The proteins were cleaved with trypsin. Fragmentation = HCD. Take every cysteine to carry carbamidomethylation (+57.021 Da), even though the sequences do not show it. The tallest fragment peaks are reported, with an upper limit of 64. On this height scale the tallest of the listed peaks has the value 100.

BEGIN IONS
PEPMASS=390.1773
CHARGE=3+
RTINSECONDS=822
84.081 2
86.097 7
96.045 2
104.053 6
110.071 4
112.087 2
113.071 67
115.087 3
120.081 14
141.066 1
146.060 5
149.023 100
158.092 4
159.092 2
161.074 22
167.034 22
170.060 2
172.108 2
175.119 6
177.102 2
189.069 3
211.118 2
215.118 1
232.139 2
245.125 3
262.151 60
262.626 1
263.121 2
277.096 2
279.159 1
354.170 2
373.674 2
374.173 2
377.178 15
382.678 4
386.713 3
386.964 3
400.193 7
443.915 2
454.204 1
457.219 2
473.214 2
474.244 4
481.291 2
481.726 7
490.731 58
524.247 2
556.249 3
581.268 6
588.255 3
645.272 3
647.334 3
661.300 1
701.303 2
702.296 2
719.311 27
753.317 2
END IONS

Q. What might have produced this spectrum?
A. GMGR[+14.0157]GDGFDSR (near certain, 99%)

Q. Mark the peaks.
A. 104.053 = Imm-M | 112.087 = Imm-R-NH3 | 120.081 = Imm-F | 158.092 = y1-NH3 | 161.074 = a2 | 175.119 = y1 | 189.069 = b2 | 245.125 = y2-NH3 | 262.151 = y2 | 262.626 = y4²⁺ | 377.178 = y3 | 400.193 = GR[+14.0157]GD internal | 481.726 = y9-H2O²⁺ | 490.731 = y9²⁺ | 524.247 = y4 | 556.249 = y10²⁺ | 581.268 = y5 | 588.255 = b6 | 645.272 = b7 | 753.317 = y7

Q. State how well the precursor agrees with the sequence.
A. Theory gives m/z 390.1770; the error is then +0.8 ppm.